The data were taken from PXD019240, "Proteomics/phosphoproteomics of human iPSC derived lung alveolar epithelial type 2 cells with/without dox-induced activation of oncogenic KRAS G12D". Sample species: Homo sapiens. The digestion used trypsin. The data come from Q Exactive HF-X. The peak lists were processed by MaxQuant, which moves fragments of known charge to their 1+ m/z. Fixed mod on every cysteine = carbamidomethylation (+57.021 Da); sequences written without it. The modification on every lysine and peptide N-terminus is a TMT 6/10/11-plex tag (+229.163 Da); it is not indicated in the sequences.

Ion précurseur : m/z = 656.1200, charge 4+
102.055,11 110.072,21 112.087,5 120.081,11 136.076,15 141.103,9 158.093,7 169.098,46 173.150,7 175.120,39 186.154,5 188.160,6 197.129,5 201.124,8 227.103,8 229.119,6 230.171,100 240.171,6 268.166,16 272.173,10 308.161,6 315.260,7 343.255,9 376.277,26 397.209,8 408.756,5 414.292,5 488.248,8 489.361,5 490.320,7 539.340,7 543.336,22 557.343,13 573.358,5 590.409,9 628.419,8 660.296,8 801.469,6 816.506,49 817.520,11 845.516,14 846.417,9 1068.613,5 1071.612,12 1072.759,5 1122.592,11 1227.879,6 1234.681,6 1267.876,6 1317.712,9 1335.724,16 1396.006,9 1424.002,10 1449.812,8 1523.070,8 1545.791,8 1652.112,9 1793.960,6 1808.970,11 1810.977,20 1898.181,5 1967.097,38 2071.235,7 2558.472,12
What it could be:
1. IKVAKPVVEM[Oxidation]DGDEMTR [possible, 60%]
2. IKVAKPVVEMDGDEM[Oxidation]TR [unlikely, 30%]
These differ only in where the modification sits.
From protein: Isocitrate dehydrogenase [NADP], mitochondrial (IDH2, P48735) | Position in protein: 44-60 | Protein's organism: Homo sapiens
Fragment annotation under the best match:
102.055,11 [imm. E] 110.072,21 [?] 112.087,5 [imm. R-NH3] 120.081,11 [?] 136.076,15 [?] 141.103,9 [?] 158.093,7 [y1-NH3] 169.098,46 [?] 173.150,7 [?] 175.120,39 [y1] 186.154,5 [?] 188.160,6 [?] 197.129,5 [?] 201.124,8 [?] 227.103,8 [?] 229.119,6 [?] 230.171,100 [cleaved tag] 240.171,6 [?] 268.166,16 [?] 272.173,10 [?] 308.161,6 [?] 315.260,7 [a1] 343.255,9 [b1] 376.277,26 [?] 397.209,8 [?] 408.756,5 [?] 414.292,5 [?] 488.248,8 [?] 489.361,5 [?] 490.320,7 [?] 539.340,7 [?] 543.336,22 [?] 557.343,13 [?] 573.358,5 [?] 590.409,9 [?] 628.419,8 [?] 660.296,8 [?] 801.469,6 [?] 816.506,49 [?] 817.520,11 [?] 845.516,14 [?] 846.417,9 [?] 1068.613,5 [?] 1071.612,12 [?] 1072.759,5 [?] 1122.592,11 [?] 1227.879,6 [b5] 1234.681,6 [?] 1267.876,6 [?] 1317.712,9 [?] 1335.724,16 [?] 1396.006,9 [a7] 1424.002,10 [b7] 1449.812,8 [?] 1523.070,8 [b8] 1545.791,8 [?] 1652.112,9 [b9] 1793.960,6 [?] 1808.970,11 [?] 1810.977,20 [?] 1898.181,5 [?] 1967.097,38 [?] 2071.235,7 [?] 2558.472,12 [?]